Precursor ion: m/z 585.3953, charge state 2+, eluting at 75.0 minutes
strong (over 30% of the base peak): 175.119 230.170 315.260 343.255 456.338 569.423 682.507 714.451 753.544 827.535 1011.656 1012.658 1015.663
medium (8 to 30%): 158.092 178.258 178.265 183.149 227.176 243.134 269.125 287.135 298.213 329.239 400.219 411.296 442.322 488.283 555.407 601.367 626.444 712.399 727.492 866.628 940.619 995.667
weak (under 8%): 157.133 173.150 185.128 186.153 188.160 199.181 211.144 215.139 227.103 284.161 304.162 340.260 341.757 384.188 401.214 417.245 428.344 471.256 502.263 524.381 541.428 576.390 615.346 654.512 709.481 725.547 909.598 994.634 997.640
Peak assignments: {"y1 +R": 175.119, "y2 +E": 304.162, "y3 +L": 417.245, "y4 +A": 488.283, "y5 +L": 601.367, "y6 +I": 714.451, "y7 +L": 827.535, "b1 +(tmt)-L": 343.255, "b2 +L": 456.338, "b3 +I": 569.423, "b4 +L": 682.507, "b5 +A": 753.544, "b6 +L": 866.628, "b7 +E": 995.667, "y1-NH3": 158.092, "y2-NH3": 287.135, "y3-NH3": 400.219, "y4-NH3": 471.256, "a1": 315.260, "a2": 428.344, "a3": 541.428, "a4": 654.512, "a5": 725.547, "p-H2O^2": 576.390, "internal LA-CO": 157.133, "internal LA": 185.128, "internal LI-CO": 199.181, "internal LE-CO": 215.139, "internal LI": 227.176, "internal LE": 243.134, "internal ILA": 298.213, "internal LIL": 340.260, "internal LILA": 411.296, "tag ion": 230.170}
Top candidate: (tmt)-LLILALER (0.99)
Elemental formula: C52[13C]4H101N12[15N]O13; Theoretical neutral mass: 1168.7746 Da; Share of listed intensity explained: 67%; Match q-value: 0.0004; Order not fixed by the main ion series: none
Apparently also in the isolation window: (tmt)-VLLATLSIPITPER (3+, m/z 584.70): y3 401.214, b2 442.322, y4 502.263, b3 555.407, y5 615.346, b4 626.444, y6 712.399, b5 727.492

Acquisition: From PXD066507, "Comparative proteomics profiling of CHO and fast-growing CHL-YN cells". The sample was obtained from Cricetulus griseus. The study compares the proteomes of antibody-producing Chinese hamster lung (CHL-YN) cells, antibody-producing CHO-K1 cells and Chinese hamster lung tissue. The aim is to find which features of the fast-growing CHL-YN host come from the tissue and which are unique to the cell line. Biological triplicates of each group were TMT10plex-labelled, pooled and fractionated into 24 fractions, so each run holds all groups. Recorded for this sample: tmt channels: CHO-K1-IgG cells, CHL-YN-IgG cells, lung tissue (triplicates); fraction: 23. Enzymatic digestion was performed using trypsin. Precursors were fragmented using HCD; instrument: Orbitrap Fusion Lumos.